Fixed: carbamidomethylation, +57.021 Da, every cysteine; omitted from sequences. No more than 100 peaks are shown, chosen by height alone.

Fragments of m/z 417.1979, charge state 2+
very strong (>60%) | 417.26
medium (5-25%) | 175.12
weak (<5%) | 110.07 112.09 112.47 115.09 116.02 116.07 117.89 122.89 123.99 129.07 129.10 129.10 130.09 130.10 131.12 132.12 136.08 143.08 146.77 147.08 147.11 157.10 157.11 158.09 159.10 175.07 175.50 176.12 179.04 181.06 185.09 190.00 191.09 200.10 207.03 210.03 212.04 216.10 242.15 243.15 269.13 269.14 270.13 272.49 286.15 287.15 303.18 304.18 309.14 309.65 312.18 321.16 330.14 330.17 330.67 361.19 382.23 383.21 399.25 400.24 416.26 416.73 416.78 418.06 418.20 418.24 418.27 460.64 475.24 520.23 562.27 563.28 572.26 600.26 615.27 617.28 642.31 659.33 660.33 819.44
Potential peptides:
#1 SSPSYHR	0.70
#2 another sequence or form	0.30
Observed mass: 832.381 Da
Marked peaks: 175.12 [y1], 312.18 [y2], 475.24 [y3], 562.27 [y4], 659.33 [y5], 330.17 [y5++], 175.07 [b2], 330.14 [b6++], 157.11 [y1-H2O], 158.09 [y1-NH3], 321.16 [y5-H2O++], 147.08 [a2], 157.10 [int(SP-CO)], 185.09 [int(SP)], 110.07 [immonium H], 112.09 [immonium R-NH3], 136.08 [immonium Y], 159.10 [y1-NH3 iso1], 330.67 [y5++ iso1], 563.28 [y4 iso1], 660.33 [y5 iso1]

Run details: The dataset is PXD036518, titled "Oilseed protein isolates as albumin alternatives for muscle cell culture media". The sample: organism: Glycine max; material: soybean protein isolate; extract: alkaline extraction, acid precipitation, soluble at pH 7.2, ultrafiltration 3 kDa. Proteolysis: trypsin. Mass spectrometer: Orbitrap Exploris 480. Fragmentation method: HCD.